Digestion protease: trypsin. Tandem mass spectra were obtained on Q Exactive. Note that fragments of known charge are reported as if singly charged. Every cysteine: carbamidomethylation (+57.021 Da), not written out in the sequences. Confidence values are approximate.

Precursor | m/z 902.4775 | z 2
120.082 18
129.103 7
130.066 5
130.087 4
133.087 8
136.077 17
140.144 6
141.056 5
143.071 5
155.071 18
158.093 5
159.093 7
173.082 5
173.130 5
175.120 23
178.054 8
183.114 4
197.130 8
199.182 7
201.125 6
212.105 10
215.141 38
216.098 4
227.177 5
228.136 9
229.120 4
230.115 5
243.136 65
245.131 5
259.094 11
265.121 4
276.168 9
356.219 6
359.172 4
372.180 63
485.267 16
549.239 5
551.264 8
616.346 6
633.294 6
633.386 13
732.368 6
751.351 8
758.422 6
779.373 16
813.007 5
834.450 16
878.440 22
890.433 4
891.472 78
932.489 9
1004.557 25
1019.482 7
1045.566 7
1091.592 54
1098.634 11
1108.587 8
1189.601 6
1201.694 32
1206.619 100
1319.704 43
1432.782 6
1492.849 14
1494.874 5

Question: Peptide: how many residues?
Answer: Residues: 16.

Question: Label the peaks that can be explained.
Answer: 1206.619 [y11], 891.472 [y8], 243.136 [b2], 372.180 [b3], 1091.592 [y10], 1319.704 [y12], 215.141 [a2], 1004.557 [y9], 175.120 [y1], 120.082 [imm F], 485.267 [b4], 834.450 [y7], 259.094 [internal EE], 212.105 [internal NP], 276.168 [y2], 199.182 [internal LI-CO], 616.346 [y5-NH3], 1432.782 [y13], 356.219 [internal ELI], 1189.601 [y11-NH3], 201.125 [internal SL], 227.177 [internal LI], 245.131 [internal PF], 173.130 [internal SL-CO], 158.093 [y1-NH3], 359.172 [internal NPF], 183.114 [internal SL-H2O], 229.120 [internal ID]

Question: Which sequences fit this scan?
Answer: LEELIDSLGSNPFLTR
Confidence: high, 99%